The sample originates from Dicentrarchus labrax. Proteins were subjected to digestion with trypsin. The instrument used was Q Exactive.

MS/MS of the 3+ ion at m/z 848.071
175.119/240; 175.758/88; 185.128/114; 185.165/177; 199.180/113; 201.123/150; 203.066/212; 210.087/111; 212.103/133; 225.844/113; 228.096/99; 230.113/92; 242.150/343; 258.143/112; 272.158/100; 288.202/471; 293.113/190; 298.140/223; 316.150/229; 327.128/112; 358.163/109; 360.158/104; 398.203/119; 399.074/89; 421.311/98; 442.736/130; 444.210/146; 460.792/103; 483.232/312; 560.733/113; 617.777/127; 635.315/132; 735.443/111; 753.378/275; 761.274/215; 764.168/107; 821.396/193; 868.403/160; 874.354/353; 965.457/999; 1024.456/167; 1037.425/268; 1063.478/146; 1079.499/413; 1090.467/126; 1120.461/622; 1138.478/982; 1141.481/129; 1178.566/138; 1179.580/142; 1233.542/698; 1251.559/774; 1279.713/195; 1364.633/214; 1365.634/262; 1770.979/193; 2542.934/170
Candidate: DDEYTHLYTLIVNPDNTYEVK - 0.99
PTMs: none; Chemical formula: C114H168N26O40; Calculated mass: 2541.1911 Da; Share of listed intensity explained: 57%; Cleavages seen: 10 of 20; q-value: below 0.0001; Taxon: Dicentrarchus labrax; Neutral mass: 2541.191 Da; Residues whose order the peaks leave open: D1-H6, N16-K21
Interpreted peaks: {"y6+": 753.38, "y7+": 868.40, "y8+": 965.46, "y8++": 483.23, "y9+": 1079.50, "y10+": 1178.57, "b6+": 761.27, "b7+": 874.35, "b8+": 1037.43, "b9+": 1138.48, "b10+": 1251.56, "b11+": 1364.63, "b9-H2O+": 1120.46, "b9-H2O++": 560.73, "b10-H2O+": 1233.54, "a2+": 203.07, "NP internal": 212.10, "EY internal": 293.11, "NPD internal": 327.13, "b11+ M+1": 1365.63}